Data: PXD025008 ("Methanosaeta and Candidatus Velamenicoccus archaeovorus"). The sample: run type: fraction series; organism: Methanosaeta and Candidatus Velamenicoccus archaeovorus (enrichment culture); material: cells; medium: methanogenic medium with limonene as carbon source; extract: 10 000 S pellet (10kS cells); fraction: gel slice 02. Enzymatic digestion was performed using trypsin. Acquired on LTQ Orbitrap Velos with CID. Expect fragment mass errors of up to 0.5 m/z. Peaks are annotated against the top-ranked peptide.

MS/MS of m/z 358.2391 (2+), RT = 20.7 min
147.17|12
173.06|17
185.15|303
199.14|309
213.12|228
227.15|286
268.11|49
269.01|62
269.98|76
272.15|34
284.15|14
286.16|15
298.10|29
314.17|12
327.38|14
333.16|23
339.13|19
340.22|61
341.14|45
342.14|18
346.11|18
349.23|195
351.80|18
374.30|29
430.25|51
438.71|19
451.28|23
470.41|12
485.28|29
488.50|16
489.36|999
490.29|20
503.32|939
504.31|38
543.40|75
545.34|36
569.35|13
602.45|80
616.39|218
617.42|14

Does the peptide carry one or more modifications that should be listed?
The answer is no.

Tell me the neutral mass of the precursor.
714.464 Da [(m/z − 1.00728) × 2].

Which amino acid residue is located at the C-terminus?
K, lysine.

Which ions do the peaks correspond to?
199.14 a(2), 227.15 b(2), 333.16 y(3), 349.23 precursor-H2O++, 489.36 y(5), 490.29 y(5) iso1, 602.45 y(6)

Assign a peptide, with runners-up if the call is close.
IIGVVSK (good)

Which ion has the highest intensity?
What appears at m/z 489.36 is y(5), namely the last 5 residues (GVVSK), charge 1+.

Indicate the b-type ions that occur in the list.
b2.